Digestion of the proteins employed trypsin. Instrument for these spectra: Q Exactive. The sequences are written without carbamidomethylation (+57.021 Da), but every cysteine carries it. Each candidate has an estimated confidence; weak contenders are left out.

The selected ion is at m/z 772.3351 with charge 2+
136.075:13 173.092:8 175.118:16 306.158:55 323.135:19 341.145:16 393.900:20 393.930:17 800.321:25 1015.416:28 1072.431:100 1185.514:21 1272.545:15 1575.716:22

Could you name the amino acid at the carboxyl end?
Arginine (R)

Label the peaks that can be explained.
| m/z | ion |
|---|---|
| 175.12 | y1 +R |
| 306.16 | y2 +M |
| 800.32 | y6 |
| 1015.42 | y8 +SQ |
| 1072.43 | y9 +G |
| 1185.51 | y10 +L |
| 1272.55 | y11 +S |
| 341.15 | b4-H2O |
| 173.09 | a2 |
| 136.08 | Imm-Y |

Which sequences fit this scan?
EAASLGSQSYEDMR
Confidence: 99%

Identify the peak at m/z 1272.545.
The ion y11 accounts for m/z 1272.545: the last 11 residues (SLGSQSYEDMR), charge 1+.

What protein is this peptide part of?
CD19 (CD19, C9EGS9), residues 504 to 517.